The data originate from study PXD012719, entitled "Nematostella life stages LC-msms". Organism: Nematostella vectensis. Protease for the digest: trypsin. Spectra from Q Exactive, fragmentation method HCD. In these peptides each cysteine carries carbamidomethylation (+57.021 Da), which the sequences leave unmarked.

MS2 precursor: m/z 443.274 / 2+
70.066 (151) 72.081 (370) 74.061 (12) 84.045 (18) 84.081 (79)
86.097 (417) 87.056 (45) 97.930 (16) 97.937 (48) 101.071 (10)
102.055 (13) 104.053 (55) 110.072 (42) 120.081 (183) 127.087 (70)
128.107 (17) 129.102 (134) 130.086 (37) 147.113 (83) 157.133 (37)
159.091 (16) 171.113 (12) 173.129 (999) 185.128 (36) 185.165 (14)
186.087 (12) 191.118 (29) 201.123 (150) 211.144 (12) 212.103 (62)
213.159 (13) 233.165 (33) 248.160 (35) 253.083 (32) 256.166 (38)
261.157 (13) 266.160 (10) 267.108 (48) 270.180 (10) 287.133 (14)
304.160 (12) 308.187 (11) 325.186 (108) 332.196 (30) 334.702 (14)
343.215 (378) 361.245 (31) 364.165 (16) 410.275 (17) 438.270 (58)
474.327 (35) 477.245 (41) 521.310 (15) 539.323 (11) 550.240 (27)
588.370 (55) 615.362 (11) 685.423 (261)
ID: SIPNLLTK
Estimated probability: 0.99
Chemical formula: C40H72N10O12
Matched intensity: 70%
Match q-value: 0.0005
Order not shown by the fragments: S1-I2
Fragment assignments:
70.066 (151)(immonium P) 72.081 (370)(none) 74.061 (12)(immonium T) 84.045 (18)(none) 84.081 (79)(immonium K-NH3)
86.097 (417)(immonium L/I) 87.056 (45)(immonium N) 97.930 (16)(none) 97.937 (48)(none) 101.071 (10)(none)
102.055 (13)(none) 104.053 (55)(none) 110.072 (42)(none) 120.081 (183)(none) 127.087 (70)(none)
128.107 (17)(none) 129.102 (134)(y1-H2O) 130.086 (37)(y1-NH3) 147.113 (83)(y1) 157.133 (37)(none)
159.091 (16)(none) 171.113 (12)(none) 173.129 (999)(a2) 185.128 (36)(none) 185.165 (14)(none)
186.087 (12)(none) 191.118 (29)(none) 201.123 (150)(b2) 211.144 (12)(IP internal) 212.103 (62)(PN internal)
213.159 (13)(none) 233.165 (33)(none) 248.160 (35)(y2) 253.083 (32)(none) 256.166 (38)(none)
261.157 (13)(none) 266.160 (10)(none) 267.108 (48)(none) 270.180 (10)(a3) 287.133 (14)(none)
304.160 (12)(none) 308.187 (11)(none) 325.186 (108)(IPN internal) 332.196 (30)(none) 334.702 (14)(y6-NH3^2)
343.215 (378)(y6^2) 361.245 (31)(y3) 364.165 (16)(none) 410.275 (17)(none) 438.270 (58)(IPNL internal)
474.327 (35)(y4) 477.245 (41)(none) 521.310 (15)(none) 539.323 (11)(PNLLT internal) 550.240 (27)(none)
588.370 (55)(y5) 615.362 (11)(none) 685.423 (261)(y6)